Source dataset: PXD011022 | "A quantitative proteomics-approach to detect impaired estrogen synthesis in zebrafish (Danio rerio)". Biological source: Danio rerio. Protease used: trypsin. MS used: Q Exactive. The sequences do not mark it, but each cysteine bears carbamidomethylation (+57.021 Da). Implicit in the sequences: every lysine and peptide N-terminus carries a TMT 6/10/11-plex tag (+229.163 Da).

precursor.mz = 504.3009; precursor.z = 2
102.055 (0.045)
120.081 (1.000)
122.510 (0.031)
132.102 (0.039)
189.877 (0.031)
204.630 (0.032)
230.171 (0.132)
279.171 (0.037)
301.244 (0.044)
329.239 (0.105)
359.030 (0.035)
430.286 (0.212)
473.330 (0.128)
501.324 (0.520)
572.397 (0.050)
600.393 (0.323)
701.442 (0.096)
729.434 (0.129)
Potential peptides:
  VTAVEFL	99%
Modifications: only the fixed ones; Molecular formula: C45[13C]4H79N8[15N]O13; Theoretical neutral mass: 1006.5902 Da; Mass error: -2.9 ppm; Share of listed intensity explained: 96%; Backbone bonds with an ion: 6 of 6; Protein: Dihydrolipoyl dehydrogenase (dldh, Q803L1); Cleavage: one end was not made by the enzyme; Residues whose order the peaks leave open: none
Ions assigned: 102.055 (imm E); 120.081 (imm F); 132.102 (y1); 230.171 (tag ion); 279.171 (y2); 301.244 (a1); 329.239 (b1); 430.286 (b2); 473.330 (a3); 501.324 (b3); 572.397 (a4); 600.393 (b4); 701.442 (a5); 729.434 (b5)